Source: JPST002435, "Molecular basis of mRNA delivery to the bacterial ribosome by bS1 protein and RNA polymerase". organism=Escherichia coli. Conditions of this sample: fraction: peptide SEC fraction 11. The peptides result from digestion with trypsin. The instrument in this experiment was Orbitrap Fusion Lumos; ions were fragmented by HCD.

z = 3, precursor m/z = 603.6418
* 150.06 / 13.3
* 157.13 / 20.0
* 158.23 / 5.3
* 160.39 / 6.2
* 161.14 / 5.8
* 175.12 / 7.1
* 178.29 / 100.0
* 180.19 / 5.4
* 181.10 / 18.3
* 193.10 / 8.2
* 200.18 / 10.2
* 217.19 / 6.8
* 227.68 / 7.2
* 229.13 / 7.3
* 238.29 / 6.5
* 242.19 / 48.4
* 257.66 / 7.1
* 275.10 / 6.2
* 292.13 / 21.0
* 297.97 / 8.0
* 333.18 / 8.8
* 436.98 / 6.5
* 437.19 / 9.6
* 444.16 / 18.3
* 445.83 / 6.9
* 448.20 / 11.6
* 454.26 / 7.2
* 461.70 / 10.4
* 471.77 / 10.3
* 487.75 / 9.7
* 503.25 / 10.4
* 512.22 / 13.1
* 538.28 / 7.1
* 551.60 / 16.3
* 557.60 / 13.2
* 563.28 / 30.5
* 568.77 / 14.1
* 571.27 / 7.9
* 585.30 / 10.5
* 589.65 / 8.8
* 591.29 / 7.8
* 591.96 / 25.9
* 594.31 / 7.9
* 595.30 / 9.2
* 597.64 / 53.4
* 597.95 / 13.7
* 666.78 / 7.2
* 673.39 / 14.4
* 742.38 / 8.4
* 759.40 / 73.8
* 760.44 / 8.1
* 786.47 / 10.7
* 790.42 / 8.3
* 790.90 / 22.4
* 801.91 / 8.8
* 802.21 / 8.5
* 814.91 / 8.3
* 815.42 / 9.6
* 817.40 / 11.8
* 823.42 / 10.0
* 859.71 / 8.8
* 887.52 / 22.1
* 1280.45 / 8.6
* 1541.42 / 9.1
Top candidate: no reliable match
Measured neutral mass: 1807.904 Da